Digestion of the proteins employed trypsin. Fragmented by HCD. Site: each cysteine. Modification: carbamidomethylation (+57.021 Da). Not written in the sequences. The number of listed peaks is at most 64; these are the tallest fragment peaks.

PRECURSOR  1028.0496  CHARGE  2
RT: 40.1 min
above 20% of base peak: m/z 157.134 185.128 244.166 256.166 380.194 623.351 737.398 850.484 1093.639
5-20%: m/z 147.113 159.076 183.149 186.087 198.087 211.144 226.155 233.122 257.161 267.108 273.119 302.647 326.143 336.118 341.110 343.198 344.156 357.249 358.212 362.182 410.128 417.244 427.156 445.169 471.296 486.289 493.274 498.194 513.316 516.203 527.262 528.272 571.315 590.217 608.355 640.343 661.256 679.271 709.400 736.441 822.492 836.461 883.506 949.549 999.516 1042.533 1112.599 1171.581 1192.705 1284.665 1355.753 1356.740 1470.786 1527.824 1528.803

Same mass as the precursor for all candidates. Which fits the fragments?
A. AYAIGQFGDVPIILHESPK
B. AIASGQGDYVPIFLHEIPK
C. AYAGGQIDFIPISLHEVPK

B, that is, AIASGQGDYVPIFLHEIPK. b and y ion matches: 2 for A, 16 for B and 2 for C.

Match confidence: confident, 99%
Assigned peaks:
1093.639 → y9+
737.398 → internal-PIFLHE
244.166 → y2+
185.128 → b2+
157.134 → a2+
380.194 → internal-LHE
256.166 → b3+
623.351 → y5+
186.087 → internal-GQ
608.355 → internal-PIFLH
159.076 → internal-AS
527.262 → internal-FLHE
267.108 → internal-HE
147.113 → y1+
1527.824 → y13+
1192.705 → y10+
344.156 → internal-ASGQ
362.182 → internal-LHE-H2O
357.249 → y3+
358.212 → internal-PIF
883.506 → y7+
273.119 → internal-SGQ
226.155 → y2-H2O+
736.441 → y6+
211.144 → internal-PI
343.198 → b4+
1355.753 → y11+
471.296 → internal-PIFL
336.118 → internal-GDY
1470.786 → y12+
486.289 → y4+
493.274 → internal-LHEI
528.272 → b6+
183.149 → internal-PI-CO